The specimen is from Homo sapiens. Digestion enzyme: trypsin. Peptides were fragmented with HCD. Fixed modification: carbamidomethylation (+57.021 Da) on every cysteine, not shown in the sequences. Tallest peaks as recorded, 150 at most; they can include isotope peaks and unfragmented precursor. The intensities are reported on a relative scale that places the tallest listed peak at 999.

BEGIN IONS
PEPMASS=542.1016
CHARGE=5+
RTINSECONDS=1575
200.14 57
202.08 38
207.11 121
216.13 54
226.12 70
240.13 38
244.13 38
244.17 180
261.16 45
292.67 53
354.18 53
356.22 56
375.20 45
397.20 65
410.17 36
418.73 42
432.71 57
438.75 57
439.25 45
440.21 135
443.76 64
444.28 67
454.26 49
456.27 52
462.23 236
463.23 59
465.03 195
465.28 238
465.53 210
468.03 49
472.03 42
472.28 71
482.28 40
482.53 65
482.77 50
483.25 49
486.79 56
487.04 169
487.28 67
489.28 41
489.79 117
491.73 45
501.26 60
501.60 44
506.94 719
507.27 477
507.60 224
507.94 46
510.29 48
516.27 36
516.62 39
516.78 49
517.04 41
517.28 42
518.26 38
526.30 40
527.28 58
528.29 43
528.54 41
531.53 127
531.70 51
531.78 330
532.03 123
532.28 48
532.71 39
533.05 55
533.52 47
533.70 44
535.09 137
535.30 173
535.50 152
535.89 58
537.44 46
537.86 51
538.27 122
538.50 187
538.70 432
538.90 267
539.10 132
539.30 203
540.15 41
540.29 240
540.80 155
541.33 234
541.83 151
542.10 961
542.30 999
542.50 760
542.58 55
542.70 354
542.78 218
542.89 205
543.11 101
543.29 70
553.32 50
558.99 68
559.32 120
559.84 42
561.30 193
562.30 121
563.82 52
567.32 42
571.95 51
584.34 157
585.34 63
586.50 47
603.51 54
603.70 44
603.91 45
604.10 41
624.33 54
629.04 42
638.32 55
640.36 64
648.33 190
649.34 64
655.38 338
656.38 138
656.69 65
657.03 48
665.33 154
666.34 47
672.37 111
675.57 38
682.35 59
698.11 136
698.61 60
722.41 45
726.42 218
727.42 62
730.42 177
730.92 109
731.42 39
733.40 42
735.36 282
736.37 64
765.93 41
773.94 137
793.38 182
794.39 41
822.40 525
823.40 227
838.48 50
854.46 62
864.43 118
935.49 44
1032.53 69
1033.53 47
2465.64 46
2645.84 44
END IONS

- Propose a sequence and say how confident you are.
  [+43.0058]-RQKPSVHSRQLVSKPLSSSVSNNK
ID confidence: confident, 99%

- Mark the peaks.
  [(542.30, "precursor(5+) isotope"), (542.10, "precursor(5+)"), (542.50, "precursor(5+) 2nd isotope"), (822.40, "y8"), (538.70, "precursor-NH3(5+)"), (542.70, "precursor(5+) 3rd isotope"), (735.36, "y7"), (538.90, "precursor-NH3(5+) isotope"), (462.23, "y4"), (823.40, "y8 isotope"), (539.30, "precursor-NH3(5+) 3rd isotope"), (561.30, "y5"), (648.33, "y6"), (538.50, "precursor-H2O(5+)"), (730.42, "b12(2+)"), (773.94, "b13(2+)"), (539.10, "precursor-NH3(5+) 2nd isotope"), (562.30, "y5 isotope"), (559.32, "b14(3+) isotope"), (672.37, "b11-NH3(2+)"), (730.92, "b12(2+) isotope"), (1032.53, "y10"), (558.99, "b14(3+)"), (487.28, "b12(3+)"), (656.69, "y18(3+)"), (640.36, "b5"), (736.37, "y7 isotope"), (438.75, "b7(2+)"), (624.33, "b10(2+)"), (456.27, "b3"), (553.32, "b4"), (454.26, "b11(3+)"), (516.78, "y10(2+)"), (657.03, "y18(3+) isotope"), (1033.53, "y10 isotope"), (439.25, "b7(2+) isotope"), (375.20, "y3"), (261.16, "y2"), (722.41, "b6-NH3"), (935.49, "y9"), (517.28, "y10(2+) isotope"), (629.04, "b16(3+)"), (731.42, "b12(2+) 2nd isotope"), (244.13, "y2-NH3")]

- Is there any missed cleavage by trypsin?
  missed=2; after R1 and R9.

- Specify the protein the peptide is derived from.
  YTH domain-containing protein 1 (YTHDC1, Q96MU7), residues 59 to 82.

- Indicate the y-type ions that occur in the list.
  y2, y3, y4, y5, y6, y7, y8, y9, y10 and y18.